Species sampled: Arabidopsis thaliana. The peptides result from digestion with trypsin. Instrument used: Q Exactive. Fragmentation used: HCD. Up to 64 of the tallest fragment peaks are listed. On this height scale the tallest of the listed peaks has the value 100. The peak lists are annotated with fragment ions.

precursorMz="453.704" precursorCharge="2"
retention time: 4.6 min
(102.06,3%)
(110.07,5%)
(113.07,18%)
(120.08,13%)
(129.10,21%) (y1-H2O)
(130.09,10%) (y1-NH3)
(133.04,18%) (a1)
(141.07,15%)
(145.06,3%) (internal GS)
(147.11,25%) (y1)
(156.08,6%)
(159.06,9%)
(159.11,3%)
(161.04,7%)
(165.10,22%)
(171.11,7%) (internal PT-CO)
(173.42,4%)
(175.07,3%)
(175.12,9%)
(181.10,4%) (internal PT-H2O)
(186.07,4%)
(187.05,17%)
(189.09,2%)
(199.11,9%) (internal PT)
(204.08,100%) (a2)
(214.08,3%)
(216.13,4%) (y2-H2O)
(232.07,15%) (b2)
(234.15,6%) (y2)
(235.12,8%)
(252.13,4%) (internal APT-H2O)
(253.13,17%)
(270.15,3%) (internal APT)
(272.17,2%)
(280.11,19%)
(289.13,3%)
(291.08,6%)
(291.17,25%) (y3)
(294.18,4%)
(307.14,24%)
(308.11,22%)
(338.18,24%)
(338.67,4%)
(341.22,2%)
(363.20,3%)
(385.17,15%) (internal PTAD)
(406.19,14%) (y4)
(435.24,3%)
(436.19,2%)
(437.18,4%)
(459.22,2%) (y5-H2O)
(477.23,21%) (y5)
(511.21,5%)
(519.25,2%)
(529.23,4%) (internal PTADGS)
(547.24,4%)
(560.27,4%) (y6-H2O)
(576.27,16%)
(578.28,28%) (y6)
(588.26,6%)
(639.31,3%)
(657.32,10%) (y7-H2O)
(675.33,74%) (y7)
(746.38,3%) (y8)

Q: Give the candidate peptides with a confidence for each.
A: C(cam)APTADGSK
Reliability: 99%

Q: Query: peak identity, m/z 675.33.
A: The peak at m/z 675.33 belongs to y7, i.e. the last 7 residues (PTADGSK), charge 1+.

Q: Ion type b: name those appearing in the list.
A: b2.